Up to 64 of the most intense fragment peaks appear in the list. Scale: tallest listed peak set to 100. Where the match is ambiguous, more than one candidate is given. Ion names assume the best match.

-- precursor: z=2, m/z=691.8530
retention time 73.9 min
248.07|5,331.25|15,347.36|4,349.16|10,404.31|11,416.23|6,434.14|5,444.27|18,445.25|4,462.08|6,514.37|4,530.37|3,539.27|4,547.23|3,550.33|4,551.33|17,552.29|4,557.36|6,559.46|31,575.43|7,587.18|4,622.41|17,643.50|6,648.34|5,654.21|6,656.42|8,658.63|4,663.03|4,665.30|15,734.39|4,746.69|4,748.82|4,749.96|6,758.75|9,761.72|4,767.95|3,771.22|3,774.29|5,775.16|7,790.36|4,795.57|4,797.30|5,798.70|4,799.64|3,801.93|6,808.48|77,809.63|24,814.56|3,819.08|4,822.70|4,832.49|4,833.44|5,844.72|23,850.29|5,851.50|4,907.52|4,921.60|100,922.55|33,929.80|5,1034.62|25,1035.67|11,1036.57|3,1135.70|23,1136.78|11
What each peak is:
404.31,y4
551.33,y5 +F
622.41,y6 +A
808.48,y8 +DA
921.60,y9 +I
1034.62,y10 +I
1135.70,y11 +T
248.07,b2 +C[+57.0215]S
349.16,b3 +T
575.43,b5 +II
832.49,b8 +DAA
1036.57,b10 +FG
559.46,y11-18^2
331.25,b3-18
444.27,b4-18
557.36,b5-18
552.29,y5+i
809.63,y8+i
922.55,y9+i
1035.67,y10+i
1136.78,y11+i
Proposed peptides:
#1 C[+57.0215]STIIDAAFGSLK 0.99
Modified residues: carbamidomethylation on C1; Formula: C60H99N15O20S; Calculated monoisotopic mass: 1381.6912 Da; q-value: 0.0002

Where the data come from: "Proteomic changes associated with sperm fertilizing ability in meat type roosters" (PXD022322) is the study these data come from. The origin of the sample is Gallus gallus. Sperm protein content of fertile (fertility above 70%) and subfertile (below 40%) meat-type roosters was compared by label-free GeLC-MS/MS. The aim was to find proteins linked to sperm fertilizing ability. Sperm proteins separated by SDS-PAGE, gel slices reduced, alkylated, trypsin digested; nanoLC (C18, 90 min gradient) on LTQ Orbitrap Velos, positive DDA, CID, triplicate injections. Experimental condition: material: spermatozoa. Proteins were proteolysed with trypsin. Run on LTQ Orbitrap Velos. Low-resolution MS/MS; allow 0.5 m/z on fragment masses.